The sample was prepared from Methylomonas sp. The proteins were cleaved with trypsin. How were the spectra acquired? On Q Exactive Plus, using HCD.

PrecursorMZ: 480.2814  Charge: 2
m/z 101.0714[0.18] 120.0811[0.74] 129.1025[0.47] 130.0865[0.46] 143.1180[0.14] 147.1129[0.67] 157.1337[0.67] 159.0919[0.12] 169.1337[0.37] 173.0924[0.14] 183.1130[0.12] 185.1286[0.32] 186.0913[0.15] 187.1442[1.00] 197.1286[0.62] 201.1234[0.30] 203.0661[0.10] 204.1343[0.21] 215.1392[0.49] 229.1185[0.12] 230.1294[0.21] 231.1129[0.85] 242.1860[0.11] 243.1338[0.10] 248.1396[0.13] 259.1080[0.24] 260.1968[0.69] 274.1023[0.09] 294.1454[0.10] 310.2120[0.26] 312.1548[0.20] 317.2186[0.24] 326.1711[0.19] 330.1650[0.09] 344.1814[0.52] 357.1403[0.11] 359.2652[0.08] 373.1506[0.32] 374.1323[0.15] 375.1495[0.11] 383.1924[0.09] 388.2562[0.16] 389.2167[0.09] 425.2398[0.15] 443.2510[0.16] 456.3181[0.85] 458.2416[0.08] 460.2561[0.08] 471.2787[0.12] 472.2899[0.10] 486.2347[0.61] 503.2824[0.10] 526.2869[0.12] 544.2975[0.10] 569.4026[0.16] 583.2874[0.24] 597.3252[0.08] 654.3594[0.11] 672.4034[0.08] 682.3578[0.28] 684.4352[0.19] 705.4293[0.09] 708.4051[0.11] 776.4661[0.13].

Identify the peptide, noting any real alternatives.
QFDLPVLK 99%

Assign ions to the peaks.
101.0714,a1
120.0811,imm F
129.1025,y1-H2O
130.0865,y1-NH3
147.1129,y1
242.1860,y2-H2O
248.1396,a2
259.1080,b2-NH3
260.1968,y2
310.2120,internal LPV
326.1711,internal DLP
359.2652,y3
373.1506,b3-H2O
374.1323,b3-NH3
425.2398,internal DLPV
456.3181,y4
471.2787,precursor-H2O 2+
486.2347,b4-H2O
569.4026,y5
583.2874,b5-H2O
682.3578,b6-H2O
684.4352,y6

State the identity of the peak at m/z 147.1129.
m/z 147.1129, ion y1, the last residue (K), charge 1+.

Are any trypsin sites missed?
No.

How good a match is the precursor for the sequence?
The error is -0.5 ppm, given a calculated m/z of 480.2817.

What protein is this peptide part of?
Glutamate synthase large subunit (A1356_08100, A0A291IKY5, Methylomonas koyamae), residues 119 to 126 (shared; other genes: 1).